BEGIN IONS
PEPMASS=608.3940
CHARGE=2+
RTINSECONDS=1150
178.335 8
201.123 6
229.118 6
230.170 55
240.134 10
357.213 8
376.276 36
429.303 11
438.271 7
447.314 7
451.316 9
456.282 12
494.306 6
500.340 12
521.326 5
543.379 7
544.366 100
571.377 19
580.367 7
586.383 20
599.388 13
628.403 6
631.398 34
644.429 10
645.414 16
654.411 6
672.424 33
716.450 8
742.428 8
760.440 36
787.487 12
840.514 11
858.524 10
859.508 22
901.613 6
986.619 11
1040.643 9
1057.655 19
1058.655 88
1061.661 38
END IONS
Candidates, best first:
#1 K(tmt)AAATPAK(tmt): 0.80
#2 (tmt)-KAAATPAK(tmt): 0.15
The doubt is over which residue is modified.
Protein's organism: Homo sapiens
Observed mass: 1214.773 Da
Fragment annotation (best match):
m/z 544.366: y3
m/z 230.170: whole tag
m/z 376.276: y1
m/z 672.424: b5
m/z 571.377: b4
m/z 645.414: y4
m/z 599.388: prec-H2O^2+
m/z 500.340: b3
m/z 787.487: y6
m/z 429.303: b2
m/z 840.514: b7
m/z 644.429: a5
m/z 858.524: y7
m/z 716.450: y5
m/z 447.314: y2
m/z 543.379: a4
m/z 654.411: b5-H2O

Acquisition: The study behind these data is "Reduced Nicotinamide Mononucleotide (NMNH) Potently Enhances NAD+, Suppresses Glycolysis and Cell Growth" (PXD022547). Species sampled: Homo sapiens. Experimental condition: material: cultured cells. For digestion, trypsin was used. Measured on Orbitrap Fusion Lumos (HCD).